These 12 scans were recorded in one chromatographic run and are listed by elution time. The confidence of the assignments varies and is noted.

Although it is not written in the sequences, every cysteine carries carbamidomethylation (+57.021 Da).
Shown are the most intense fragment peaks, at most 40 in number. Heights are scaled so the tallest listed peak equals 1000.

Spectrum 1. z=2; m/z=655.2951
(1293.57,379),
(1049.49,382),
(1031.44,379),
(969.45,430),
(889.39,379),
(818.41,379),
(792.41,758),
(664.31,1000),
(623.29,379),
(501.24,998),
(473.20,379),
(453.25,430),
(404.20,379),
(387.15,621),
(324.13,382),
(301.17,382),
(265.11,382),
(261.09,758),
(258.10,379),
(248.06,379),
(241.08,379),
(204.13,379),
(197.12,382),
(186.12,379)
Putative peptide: (+42.01)-AM(+15.99)QEKYPNDR
Conf.: high
Matched intensity: 37%
Bond coverage: 4 of 9
Assignments:
m/z 261.09: b2
m/z 501.24: y4
m/z 623.29: precursor-CH4SO 2+
m/z 664.31: y5
m/z 792.41: y6
m/z 1049.49: y8

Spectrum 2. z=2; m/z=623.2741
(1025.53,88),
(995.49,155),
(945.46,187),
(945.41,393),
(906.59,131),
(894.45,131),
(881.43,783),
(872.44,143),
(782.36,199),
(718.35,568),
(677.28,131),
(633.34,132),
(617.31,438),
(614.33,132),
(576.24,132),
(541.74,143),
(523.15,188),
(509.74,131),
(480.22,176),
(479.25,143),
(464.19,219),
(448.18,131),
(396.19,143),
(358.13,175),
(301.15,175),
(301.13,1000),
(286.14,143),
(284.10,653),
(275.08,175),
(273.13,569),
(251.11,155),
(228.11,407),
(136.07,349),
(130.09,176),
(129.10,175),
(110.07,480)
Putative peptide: YHYTNCM(+15.99)IK
Conf.: high
Matched intensity: 48%
Bond coverage: 3 of 8
Assignments:
m/z 110.07: imm. H
m/z 130.09: y1-NH3
m/z 136.07: imm. Y
m/z 273.13: a2
m/z 301.13: b2
m/z 464.19: b3
m/z 509.74: y8-CH4SO 2+
m/z 541.74: y8 2+
m/z 617.31: y5-CH4SO
m/z 718.35: y6-CH4SO
m/z 782.36: y6
m/z 945.41: y7

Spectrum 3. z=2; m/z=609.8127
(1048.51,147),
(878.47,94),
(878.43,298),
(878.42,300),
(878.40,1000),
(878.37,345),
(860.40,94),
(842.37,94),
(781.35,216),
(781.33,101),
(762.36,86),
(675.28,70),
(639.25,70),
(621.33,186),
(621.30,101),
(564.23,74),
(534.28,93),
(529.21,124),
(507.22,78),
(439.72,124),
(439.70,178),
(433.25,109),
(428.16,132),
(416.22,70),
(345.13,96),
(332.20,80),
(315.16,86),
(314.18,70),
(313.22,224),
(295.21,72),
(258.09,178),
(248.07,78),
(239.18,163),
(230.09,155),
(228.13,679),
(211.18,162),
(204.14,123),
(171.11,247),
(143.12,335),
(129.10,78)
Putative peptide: GIGLPCSTTQGK
Conf.: very high
Matched intensity: 58%
Bond coverage: 9 of 11
Assignments:
m/z 129.10: y1-H2O
m/z 143.12: a2
m/z 171.11: b2
m/z 204.14: y2
m/z 228.13: b3
m/z 248.07: CS internal
m/z 258.09: PC internal
m/z 332.20: y3
m/z 345.13: PCS internal
m/z 416.22: y4-NH3
m/z 433.25: y4
m/z 439.70: y8 2+
m/z 534.28: y5
m/z 621.33: y6
m/z 675.28: PCSTTQ internal
m/z 781.35: y7
m/z 860.40: y8-H2O
m/z 878.40: y8
m/z 1048.51: y10

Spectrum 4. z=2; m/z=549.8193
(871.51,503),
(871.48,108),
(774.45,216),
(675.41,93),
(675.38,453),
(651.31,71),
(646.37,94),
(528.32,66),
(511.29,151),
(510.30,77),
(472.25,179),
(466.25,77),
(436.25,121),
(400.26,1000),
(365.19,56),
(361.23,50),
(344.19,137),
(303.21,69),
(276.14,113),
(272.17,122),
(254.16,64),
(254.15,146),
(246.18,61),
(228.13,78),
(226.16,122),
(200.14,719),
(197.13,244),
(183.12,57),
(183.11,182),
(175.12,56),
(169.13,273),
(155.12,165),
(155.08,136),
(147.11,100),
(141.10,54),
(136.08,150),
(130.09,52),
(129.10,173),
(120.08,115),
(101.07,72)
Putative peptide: NLPVFQPGVK
Conf.: very high
Matched intensity: 67%
Bond coverage: 8 of 9
Assignments:
m/z 101.07: imm. Q
m/z 120.08: imm. F
m/z 130.09: y1-NH3
m/z 147.11: y1
m/z 169.13: PV-CO internal
m/z 197.13: PV internal
m/z 200.14: a2
m/z 228.13: b2
m/z 246.18: y2
m/z 254.15: PGV internal
m/z 276.14: FQ internal
m/z 303.21: y3
m/z 400.26: y4
m/z 436.25: y8 2+
m/z 511.29: y5-NH3
m/z 528.32: y5
m/z 675.38: y6
m/z 774.45: y7
m/z 871.51: y8

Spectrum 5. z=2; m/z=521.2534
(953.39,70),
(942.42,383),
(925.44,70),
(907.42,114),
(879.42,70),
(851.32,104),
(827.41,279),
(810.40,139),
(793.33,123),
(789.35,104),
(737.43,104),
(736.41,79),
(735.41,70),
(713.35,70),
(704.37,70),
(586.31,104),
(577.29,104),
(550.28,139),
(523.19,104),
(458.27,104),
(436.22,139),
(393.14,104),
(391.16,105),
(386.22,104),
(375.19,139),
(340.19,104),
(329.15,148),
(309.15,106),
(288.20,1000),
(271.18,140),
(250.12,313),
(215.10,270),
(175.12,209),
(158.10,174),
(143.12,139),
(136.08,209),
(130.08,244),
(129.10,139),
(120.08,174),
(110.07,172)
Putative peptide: VDNYFDLR
Conf.: very high
Matched intensity: 46%
Bond coverage: 5 of 7
Assignments:
m/z 120.08: imm. F
m/z 136.08: imm. Y
m/z 175.12: y1
m/z 215.10: b2
m/z 271.18: y2-NH3
m/z 288.20: y2
m/z 329.15: b3
m/z 393.14: DNY internal
m/z 713.35: y5
m/z 827.41: y6
m/z 942.42: y7

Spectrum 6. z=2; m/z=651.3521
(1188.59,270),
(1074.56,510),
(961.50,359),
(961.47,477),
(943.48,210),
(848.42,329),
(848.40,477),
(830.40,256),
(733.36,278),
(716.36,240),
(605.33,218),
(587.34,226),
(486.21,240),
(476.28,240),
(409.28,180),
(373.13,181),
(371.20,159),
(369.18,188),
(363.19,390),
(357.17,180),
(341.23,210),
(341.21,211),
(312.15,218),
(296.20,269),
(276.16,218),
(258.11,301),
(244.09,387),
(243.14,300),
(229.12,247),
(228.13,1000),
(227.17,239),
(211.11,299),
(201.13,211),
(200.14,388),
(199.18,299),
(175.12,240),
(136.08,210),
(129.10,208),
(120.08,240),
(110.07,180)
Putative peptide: LNLLDQELSEK
Conf.: very high
Matched intensity: 47%
Bond coverage: 7 of 10
Assignments:
m/z 129.10: y1-H2O
m/z 200.14: a2
m/z 228.13: b2
m/z 276.16: y2
m/z 341.21: b3
m/z 357.17: LDQ internal
m/z 363.19: y3
m/z 373.13: DQE internal
m/z 476.28: y4
m/z 486.21: LDQE internal
m/z 830.40: y7-H2O
m/z 848.40: y7
m/z 943.48: y8-H2O
m/z 961.50: y8
m/z 1074.56: y9
m/z 1188.59: y10

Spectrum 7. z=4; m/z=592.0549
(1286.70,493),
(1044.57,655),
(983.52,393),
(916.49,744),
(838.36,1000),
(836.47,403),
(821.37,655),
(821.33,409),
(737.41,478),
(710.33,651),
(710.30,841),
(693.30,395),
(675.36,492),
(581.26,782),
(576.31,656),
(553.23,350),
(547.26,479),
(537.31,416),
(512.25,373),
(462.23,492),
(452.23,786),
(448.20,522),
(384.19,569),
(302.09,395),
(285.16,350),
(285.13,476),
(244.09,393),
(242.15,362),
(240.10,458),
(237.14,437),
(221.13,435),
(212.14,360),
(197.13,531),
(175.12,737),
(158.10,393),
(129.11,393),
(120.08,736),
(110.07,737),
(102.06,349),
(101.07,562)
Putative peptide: KYFHVQLQLEQLQEENYR
Conf.: very high
Matched intensity: 42%
Bond coverage: 9 of 17
Assignments:
m/z 110.07: imm. H
m/z 120.08: imm. F
m/z 175.12: y1
m/z 448.20: YFH internal
m/z 452.23: y3
m/z 581.26: y4
m/z 675.36: b5
m/z 710.30: y5
m/z 821.33: y6-NH3
m/z 838.36: y6
m/z 916.49: b7
m/z 1044.57: b8
m/z 1286.70: b10

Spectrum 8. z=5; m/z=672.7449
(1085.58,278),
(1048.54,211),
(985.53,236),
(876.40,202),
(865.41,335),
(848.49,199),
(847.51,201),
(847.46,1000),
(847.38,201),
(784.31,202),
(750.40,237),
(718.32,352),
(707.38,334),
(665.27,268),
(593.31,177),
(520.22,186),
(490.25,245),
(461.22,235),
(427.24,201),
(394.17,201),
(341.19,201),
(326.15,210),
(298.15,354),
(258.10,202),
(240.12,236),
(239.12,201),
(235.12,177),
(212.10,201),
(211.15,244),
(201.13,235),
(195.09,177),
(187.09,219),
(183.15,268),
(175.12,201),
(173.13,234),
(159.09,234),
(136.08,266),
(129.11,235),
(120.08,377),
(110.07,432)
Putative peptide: TVGADHHFPIIQGVSTEQGSAAATHPLFSLDR
Conf.: low
Assignments:
m/z 110.07: imm. H
m/z 120.08: imm. F
m/z 173.13: a2
m/z 175.12: y1
m/z 201.13: b2
m/z 718.32: b7
m/z 750.40: y6
m/z 847.38: b8-H2O
m/z 847.46: y7
m/z 865.41: b8
m/z 1085.58: y9

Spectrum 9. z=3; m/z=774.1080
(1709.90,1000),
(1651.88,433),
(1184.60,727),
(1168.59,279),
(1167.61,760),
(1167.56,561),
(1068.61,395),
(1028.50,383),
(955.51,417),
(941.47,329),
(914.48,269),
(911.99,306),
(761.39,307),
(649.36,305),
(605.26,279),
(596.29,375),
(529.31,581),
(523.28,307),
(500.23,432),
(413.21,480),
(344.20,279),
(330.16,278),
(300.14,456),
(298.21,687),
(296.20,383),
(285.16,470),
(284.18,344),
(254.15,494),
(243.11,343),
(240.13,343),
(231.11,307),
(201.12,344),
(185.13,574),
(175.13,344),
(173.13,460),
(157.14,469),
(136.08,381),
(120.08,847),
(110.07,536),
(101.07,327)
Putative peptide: LALLSLGNQLLPNSSNRPASVR
Conf.: high
Matched intensity: 40%
Bond coverage: 8 of 21
Assignments:
m/z 101.07: imm. Q
m/z 157.14: a2
m/z 185.13: b2
m/z 285.16: LGN internal
m/z 298.21: b3
m/z 344.20: y3-NH3
m/z 413.21: LGNQ internal
m/z 529.31: y5
m/z 649.36: y12 2+
m/z 911.99: y17 2+
m/z 955.51: y18 2+
m/z 1068.61: y20 2+
m/z 1184.60: y11
m/z 1709.90: y16

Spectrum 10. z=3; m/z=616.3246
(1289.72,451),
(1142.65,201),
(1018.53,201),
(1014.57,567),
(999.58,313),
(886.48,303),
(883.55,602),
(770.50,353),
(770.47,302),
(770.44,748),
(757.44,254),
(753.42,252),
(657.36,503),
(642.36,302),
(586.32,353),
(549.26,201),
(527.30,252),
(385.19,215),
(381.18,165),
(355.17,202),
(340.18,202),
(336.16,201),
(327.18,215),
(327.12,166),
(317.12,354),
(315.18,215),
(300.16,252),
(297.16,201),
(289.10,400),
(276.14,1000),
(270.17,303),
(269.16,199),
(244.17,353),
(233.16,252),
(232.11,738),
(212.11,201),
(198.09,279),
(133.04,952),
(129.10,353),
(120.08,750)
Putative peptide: GACVGIFQMILAGREPK
Conf.: very high
Matched intensity: 42%
Bond coverage: 8 of 16
Assignments:
m/z 120.08: imm. F
m/z 129.10: y1-H2O
m/z 133.04: imm. C(cam)
m/z 244.17: y2
m/z 289.10: b3
m/z 657.36: y6
m/z 753.42: y7-NH3
m/z 770.47: y7
m/z 883.55: y8
m/z 886.48: y16-H2O 2+
m/z 1014.57: y9
m/z 1142.65: y10
m/z 1289.72: y11

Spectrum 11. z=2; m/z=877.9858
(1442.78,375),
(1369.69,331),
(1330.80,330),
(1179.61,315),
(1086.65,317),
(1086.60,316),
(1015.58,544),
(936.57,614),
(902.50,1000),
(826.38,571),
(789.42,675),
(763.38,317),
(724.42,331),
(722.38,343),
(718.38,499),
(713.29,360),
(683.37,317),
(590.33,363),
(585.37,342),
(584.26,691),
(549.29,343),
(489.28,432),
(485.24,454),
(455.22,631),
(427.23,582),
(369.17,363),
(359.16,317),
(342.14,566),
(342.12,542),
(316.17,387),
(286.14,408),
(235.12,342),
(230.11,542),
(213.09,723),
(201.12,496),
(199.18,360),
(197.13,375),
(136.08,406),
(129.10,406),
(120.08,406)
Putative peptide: ALQENLALLAQTLSNR
Conf.: high
Matched intensity: 23%
Bond coverage: 7 of 15
Assignments:
m/z 489.28: y4
m/z 590.33: y5
m/z 718.38: y6
m/z 722.38: b7-H2O
m/z 789.42: y7
m/z 902.50: y8
m/z 1015.58: y9
m/z 1442.78: y13

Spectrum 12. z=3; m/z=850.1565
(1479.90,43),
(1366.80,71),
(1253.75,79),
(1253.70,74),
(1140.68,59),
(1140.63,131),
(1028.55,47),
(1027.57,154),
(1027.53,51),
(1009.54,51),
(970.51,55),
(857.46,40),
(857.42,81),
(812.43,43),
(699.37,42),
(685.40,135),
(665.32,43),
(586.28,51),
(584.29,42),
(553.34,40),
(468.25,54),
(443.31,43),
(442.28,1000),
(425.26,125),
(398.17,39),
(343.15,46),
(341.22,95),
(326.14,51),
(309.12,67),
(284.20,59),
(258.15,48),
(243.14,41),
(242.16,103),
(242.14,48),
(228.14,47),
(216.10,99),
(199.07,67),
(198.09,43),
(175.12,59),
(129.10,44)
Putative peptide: GALQSQSGLLNLLLLGLGDKDPAVR
Conf.: high
Matched intensity: 62%
Bond coverage: 9 of 24
Assignments:
m/z 175.12: y1
m/z 216.10: QS internal
m/z 258.15: SGL internal
m/z 284.20: GLL internal
m/z 341.22: LLN internal
m/z 425.26: y4-NH3
m/z 442.28: y4
m/z 685.40: y6
m/z 857.46: y8
m/z 1009.54: y10-H2O
m/z 1027.57: y10
m/z 1140.63: y11
m/z 1253.70: y12
m/z 1366.80: y13
m/z 1479.90: y14

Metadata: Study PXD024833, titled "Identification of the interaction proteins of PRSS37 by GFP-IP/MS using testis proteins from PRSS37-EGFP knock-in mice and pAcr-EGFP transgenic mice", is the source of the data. Derived from Mus musculus. The study seeks interaction partners of the testis serine protease PRSS37. GFP immunoprecipitations from testis lysates of PRSS37-EGFP knock-in heterozygous mice (three) were compared with those from pAcr-EGFP transgenic mice (three), which served as negative controls for nonspecific binding to anti-GFP beads. The sample: material: testis; genotype: PRSS37-EGFP knock-in heterozygous; extract: anti-GFP immunoprecipitation. Digestion enzyme: trypsin. Instrument = TripleTOF 5600.